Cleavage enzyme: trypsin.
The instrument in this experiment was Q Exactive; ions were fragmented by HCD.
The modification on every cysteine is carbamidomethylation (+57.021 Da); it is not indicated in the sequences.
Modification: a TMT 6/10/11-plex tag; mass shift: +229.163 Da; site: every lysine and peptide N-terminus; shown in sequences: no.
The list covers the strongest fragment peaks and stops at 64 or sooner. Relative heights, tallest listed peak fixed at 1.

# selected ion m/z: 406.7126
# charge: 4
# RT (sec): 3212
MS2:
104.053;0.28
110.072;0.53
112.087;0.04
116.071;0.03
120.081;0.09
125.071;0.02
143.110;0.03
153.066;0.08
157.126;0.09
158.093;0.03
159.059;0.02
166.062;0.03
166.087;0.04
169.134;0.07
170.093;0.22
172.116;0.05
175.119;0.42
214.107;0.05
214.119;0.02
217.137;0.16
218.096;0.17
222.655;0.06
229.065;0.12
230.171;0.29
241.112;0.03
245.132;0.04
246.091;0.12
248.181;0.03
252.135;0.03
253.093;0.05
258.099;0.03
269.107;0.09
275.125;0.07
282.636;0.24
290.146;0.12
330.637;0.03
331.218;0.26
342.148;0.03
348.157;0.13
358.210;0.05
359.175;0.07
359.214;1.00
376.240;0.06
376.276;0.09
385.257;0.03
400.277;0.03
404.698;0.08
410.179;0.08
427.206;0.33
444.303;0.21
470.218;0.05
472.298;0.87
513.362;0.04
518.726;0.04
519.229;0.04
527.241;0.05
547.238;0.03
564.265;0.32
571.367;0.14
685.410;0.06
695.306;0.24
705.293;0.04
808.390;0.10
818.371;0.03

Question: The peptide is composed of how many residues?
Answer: The peptide has 11 residues.

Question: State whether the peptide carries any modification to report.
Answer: No, nothing to report.

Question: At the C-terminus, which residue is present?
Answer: Arginine (R)

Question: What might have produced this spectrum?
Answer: EIVNMLMHHDR (confidence 99%)

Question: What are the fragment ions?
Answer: 104.053 is imm(M) | 110.072 is imm(H) | 112.087 is imm(R-NH3) | 158.093 is y1-NH3 | 175.119 is y1 | 214.107 is y3 2+ | 214.119 is int(VN) | 217.137 is int(ML-CO) | 218.096 is int(NM-CO) | 230.171 is whole tag | 241.112 is int(MH-CO) | 245.132 is int(ML) | 246.091 is int(NM) | 253.093 is int(HD) | 269.107 is int(MH) | 275.125 is int(HH) | 282.636 is y4 2+ | 290.146 is y2 | 331.218 is a1 | 348.157 is y5 2+ | 359.175 is int(NML) | 359.214 is b1 | 404.698 is y6 2+ | 410.179 is y3-NH3 | 427.206 is y3 | 444.303 is a2 | 470.218 is y7 2+ | 472.298 is b2 | 518.726 is y8-NH3 2+ | 519.229 is y8-NH3 2+ M+1 | 527.241 is y8 2+ | 547.238 is y4-NH3 | 564.265 is y4 | 571.367 is b3 | 685.410 is b4 | 695.306 is y5 | 808.390 is y6

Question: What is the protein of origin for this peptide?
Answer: Alpha-1,4 glucan phosphorylase (PYGM, I3JBN0), residues 781 to 791.

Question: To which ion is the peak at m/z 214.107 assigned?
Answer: The ion y3 2+ accounts for m/z 214.107: the last 3 residues (HDR), charge 2+.